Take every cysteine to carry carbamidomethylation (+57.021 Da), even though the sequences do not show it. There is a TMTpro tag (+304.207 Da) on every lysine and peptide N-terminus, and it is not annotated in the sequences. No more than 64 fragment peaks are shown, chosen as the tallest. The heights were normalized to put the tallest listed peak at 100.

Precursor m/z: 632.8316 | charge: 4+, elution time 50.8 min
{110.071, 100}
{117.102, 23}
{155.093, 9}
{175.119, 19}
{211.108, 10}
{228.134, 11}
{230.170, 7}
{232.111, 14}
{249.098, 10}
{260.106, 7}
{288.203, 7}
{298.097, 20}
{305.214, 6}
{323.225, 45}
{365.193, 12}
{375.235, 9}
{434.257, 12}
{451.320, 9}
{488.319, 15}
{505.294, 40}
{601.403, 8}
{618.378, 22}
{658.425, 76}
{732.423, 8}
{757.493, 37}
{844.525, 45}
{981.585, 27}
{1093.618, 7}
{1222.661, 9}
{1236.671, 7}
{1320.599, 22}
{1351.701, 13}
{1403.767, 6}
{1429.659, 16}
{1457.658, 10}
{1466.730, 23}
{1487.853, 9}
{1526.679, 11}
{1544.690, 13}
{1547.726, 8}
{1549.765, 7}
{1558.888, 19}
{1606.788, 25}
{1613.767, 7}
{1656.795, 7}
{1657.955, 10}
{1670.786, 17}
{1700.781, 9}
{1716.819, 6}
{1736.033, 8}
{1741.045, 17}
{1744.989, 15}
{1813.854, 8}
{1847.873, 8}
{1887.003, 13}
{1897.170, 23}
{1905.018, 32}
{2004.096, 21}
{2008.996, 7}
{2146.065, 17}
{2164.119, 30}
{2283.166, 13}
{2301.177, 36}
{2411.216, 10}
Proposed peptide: VQHCVCSVASDHSVGLLSLR
Conf.: 90%
Other possibilities: none
Elemental formula: C100[13C]7H179N31[15N]2O33S2; Matched intensity: 32%; Bonds covered: 9 of 19; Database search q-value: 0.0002; Taxon: Rattus norvegicus; Measured neutral mass: 2527.297 Da
Marked peaks: 110.07 imm. H, 175.12 y1, 288.20 y2, 305.21 whole tag, 375.24 y3, 488.32 y4, 601.40 y5, 658.43 y6, 757.49 y7, 844.53 y8, 981.59 y9, 1236.67 y12-H2O, 1547.73 b11
Probable second peptide in the scan: EAINQGM[Oxidation]DEELERDEK/4 at m/z 633.32, with 451.32 y1, 505.29 b2, 618.38 b3, 732.42 b4, 1093.62 y6, 1222.66 y7, 1351.70 y8, 1466.73 y9, 1613.77 y10, 1670.79 y11

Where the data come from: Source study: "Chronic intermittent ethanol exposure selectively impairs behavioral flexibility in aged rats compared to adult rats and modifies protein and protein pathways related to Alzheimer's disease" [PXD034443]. The sample originates from Rattus norvegicus. Experimental condition: material: hippocampus; time: young adult (8 weeks old at start); tmt mix: ethanol gavage and water gavage rats; fraction: 6. The peptides result from digestion with trypsin. The data come from Q Exactive HF.